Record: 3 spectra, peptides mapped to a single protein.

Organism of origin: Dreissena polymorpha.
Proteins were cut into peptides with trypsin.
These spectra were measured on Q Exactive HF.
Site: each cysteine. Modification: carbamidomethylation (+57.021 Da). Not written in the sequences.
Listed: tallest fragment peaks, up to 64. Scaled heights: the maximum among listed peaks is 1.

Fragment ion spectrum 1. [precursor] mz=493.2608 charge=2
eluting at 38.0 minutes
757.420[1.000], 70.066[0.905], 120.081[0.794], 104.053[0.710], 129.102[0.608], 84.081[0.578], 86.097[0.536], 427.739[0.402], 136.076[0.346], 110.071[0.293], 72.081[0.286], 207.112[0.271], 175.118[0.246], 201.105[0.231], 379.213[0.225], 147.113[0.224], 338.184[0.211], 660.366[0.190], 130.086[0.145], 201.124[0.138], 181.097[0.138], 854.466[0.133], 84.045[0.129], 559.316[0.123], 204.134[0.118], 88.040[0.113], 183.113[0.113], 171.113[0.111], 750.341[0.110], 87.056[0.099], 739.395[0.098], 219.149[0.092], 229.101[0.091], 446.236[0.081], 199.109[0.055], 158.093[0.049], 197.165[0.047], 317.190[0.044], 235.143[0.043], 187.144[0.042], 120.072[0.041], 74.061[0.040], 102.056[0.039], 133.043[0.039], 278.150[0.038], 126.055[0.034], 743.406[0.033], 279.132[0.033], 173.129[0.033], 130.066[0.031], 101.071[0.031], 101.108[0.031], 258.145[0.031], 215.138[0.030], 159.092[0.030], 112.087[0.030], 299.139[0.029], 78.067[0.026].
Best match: MPPTIEAAR, 99%
Peak labels:
  70.066 immonium P
  74.061 immonium T
  84.045 immonium E-18
  86.097 immonium L/I
  102.056 immonium E
  104.053 immonium M
  112.087 immonium R-17
  158.093 y1-17
  171.113 internal PT-28
  175.118 y1
  181.097 internal PT-18
  187.144 internal TI-28
  199.109 internal PT
  201.105 a2
  215.138 internal TI
  229.101 b2
  317.190 y3
  379.213 y7^2
  427.739 y8^2
  446.236 y4
  559.316 y5
  660.366 y6
  757.420 y7
  854.466 y8

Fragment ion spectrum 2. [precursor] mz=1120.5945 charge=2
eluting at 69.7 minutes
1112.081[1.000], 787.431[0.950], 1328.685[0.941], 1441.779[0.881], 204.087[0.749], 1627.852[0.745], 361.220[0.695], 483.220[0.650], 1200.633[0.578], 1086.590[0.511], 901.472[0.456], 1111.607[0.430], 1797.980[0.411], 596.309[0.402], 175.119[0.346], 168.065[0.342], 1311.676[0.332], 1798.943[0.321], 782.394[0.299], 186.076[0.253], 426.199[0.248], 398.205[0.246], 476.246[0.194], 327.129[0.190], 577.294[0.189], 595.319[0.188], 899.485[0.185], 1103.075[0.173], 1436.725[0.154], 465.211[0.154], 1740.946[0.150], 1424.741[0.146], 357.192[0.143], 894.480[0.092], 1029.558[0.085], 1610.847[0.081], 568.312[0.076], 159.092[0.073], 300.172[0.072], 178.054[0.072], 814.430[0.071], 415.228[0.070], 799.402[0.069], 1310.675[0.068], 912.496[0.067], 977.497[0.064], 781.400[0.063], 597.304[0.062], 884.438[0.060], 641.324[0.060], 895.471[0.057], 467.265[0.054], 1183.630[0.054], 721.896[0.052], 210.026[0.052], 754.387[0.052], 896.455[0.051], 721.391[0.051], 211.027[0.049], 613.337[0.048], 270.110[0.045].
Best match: QGTGVGLWIQNGKNPLTDSVR, 99%
Peak labels:
  159.092 immonium W
  175.119 y1
  270.110 b3-17
  300.172 internal LW
  327.129 b4-17
  357.192 internal GLW
  361.220 y3
  426.199 b5-17
  476.246 y4
  483.220 b6-17
  577.294 y5
  595.319 b7-18
  596.309 b7-17
  613.337 b7
  721.391 y13^2
  721.896 y13^2 M+1
  781.400 b8-18
  787.431 y7
  799.402 b8
  814.430 y14^2
  884.438 y8-17
  894.480 b9-18
  895.471 b9-17
  899.485 y16^2
  901.472 y8
  912.496 b9
  1029.558 y9
  1086.590 y10
  1112.081 p-17^2
  1200.633 y11
  1310.675 y12-18
  1311.676 y12-17
  1328.685 y12
  1424.741 y13-17
  1436.725 b14-17
  1441.779 y13
  1610.847 y14-17
  1627.852 y14
  1740.946 y15
  1797.980 y16

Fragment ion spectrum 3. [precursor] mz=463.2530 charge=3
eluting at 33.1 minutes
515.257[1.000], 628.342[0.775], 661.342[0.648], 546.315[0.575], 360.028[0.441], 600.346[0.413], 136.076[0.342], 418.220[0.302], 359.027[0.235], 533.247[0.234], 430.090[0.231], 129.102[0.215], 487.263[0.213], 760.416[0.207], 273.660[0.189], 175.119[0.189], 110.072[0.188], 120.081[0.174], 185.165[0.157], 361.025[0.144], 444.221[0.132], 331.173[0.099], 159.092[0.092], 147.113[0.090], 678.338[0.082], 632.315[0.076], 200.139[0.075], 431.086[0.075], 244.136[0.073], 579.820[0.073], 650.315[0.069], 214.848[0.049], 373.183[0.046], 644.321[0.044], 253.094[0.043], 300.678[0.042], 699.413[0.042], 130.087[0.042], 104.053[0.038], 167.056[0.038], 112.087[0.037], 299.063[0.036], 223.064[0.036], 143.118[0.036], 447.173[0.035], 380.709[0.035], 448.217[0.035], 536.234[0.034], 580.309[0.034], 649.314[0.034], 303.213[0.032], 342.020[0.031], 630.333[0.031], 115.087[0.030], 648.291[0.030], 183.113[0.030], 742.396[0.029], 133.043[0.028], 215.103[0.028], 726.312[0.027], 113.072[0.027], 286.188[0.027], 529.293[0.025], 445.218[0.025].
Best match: TRDAALVDGWRK, 99%
Peak labels:
  112.087 immonium R-17
  129.102 y1-18
  130.087 y1-17
  147.113 y1
  159.092 immonium W
  215.103 internal VD
  273.660 y4^2
  286.188 y2-17
  303.213 y2
  331.173 y5^2
  373.183 b3
  380.709 y6^2
  444.221 b4
  487.263 a5
  515.257 b5
  529.293 y4-17
  546.315 y4
  600.346 a6
  628.342 b6
  644.321 y5-17
  661.342 y5
  742.396 y6-18
  760.416 y6

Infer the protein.
Uncharacterized protein (DPMN_165469, A0A9D4EVD6).

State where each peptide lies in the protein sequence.
TRDAALVDGWRK (51-62), QGTGVGLWIQNGKNPLTDSVR (162-182), MPPTIEAAR (183-191).

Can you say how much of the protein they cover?
14% coverage, from 42 of 291 residues.